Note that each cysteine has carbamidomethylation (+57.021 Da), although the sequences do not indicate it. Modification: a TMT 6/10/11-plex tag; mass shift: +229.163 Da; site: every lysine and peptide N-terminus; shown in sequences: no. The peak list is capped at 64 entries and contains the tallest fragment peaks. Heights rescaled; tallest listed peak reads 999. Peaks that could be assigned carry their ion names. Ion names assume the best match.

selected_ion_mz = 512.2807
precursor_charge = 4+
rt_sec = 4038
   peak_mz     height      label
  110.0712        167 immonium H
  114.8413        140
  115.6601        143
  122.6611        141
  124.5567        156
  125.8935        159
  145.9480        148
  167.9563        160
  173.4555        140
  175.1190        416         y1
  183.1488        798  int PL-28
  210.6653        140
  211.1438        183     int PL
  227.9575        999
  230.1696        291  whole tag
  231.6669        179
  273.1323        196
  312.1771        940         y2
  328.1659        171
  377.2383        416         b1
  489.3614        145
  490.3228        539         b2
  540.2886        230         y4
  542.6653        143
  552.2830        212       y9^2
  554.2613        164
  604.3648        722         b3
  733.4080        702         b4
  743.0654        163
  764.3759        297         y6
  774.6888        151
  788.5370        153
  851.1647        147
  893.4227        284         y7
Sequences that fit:
  FINEPLPIESHLDHR (prob. 0.99)
Modifications: only the fixed ones | Precursor mass error: +1.9 ppm | Backbone bonds with an ion: 10 of 14 | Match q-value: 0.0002 | Source protein: U5 small nuclear ribonucleoprotein 200 kDa helicase (Brr2, Q9VUV9) | Organism: Drosophila melanogaster

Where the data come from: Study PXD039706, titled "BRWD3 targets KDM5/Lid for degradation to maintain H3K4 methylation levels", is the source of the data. Sampled organism(s): Drosophila melanogaster. Recorded for this sample: material: embryos; time: 18-24 h after egg laying; extract: anti-HA immunoprecipitation; mixed conditions: BRWD3-HA IP and Oregon-R control IP, 3 replicates each. The digesting enzyme was trypsin. The instrument in this experiment was Orbitrap Fusion; ions were fragmented by HCD.